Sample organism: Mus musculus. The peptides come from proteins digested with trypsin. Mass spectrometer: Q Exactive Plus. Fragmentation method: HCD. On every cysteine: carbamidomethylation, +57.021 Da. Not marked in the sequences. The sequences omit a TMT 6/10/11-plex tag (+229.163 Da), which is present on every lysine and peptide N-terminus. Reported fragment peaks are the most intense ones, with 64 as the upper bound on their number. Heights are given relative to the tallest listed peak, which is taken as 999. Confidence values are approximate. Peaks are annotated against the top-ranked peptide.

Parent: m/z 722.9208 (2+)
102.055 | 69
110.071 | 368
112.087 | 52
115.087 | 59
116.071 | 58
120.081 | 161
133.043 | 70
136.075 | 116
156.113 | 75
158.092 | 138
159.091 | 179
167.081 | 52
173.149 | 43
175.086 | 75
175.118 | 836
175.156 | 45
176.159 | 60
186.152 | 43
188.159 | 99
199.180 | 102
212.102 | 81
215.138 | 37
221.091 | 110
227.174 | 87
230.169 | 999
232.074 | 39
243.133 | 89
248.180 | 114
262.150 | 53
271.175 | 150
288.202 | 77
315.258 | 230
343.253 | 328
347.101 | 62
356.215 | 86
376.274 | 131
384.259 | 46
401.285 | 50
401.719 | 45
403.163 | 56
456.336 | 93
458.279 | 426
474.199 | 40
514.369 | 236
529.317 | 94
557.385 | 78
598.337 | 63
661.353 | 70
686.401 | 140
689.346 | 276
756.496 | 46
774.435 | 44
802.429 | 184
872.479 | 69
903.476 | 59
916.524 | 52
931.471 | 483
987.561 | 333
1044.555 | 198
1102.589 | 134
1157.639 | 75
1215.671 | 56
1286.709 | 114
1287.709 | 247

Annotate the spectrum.
* 175.118 = y1 +R
* 288.202 = y2 +I
* 401.285 = y3 +L
* 514.369 = y4 +L
* 756.496 = y6 +LE
* 916.524 = y7 +C
* 987.561 = y8 +A
* 1102.589 = y9 +D
* 343.253 = b1 +L
* 458.279 = b2 +D
* 529.317 = b3 +A
* 689.346 = b4 +C
* 802.429 = b5 +L
* 931.471 = b6 +E
* 1044.555 = b7 +L
* 1157.639 = b8 +L
* 158.092 = y1-NH3
* 271.175 = y2-NH3
* 384.259 = y3-NH3
* 315.258 = a1
* 661.353 = a4
* 774.435 = a5
* 903.476 = a6
* 199.180 = LL-CO internal
* 215.138 = LE-CO internal
* 227.174 = LL internal
* 232.074 = AC internal
* 243.133 = LE internal
* 347.101 = DAC internal
* 356.215 = LEL internal
* 403.163 = CLE internal
* 474.199 = ACLE internal
* 102.055 = Imm-E
* 112.087 = Imm-R-NH3
* 133.043 = Imm-C(cam)
* 230.169 = intact tag

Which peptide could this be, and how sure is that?
LDACLELLIR (confident)

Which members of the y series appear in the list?
y1, y2, y3, y4, y6, y7, y8 and y9.

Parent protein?
Coatomer subunit beta' (Copb2, O55029), residues 738 to 747.

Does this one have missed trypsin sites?
No missed sites.

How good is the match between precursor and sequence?
A theoretical m/z of 722.9234 puts the error at -3.6 ppm.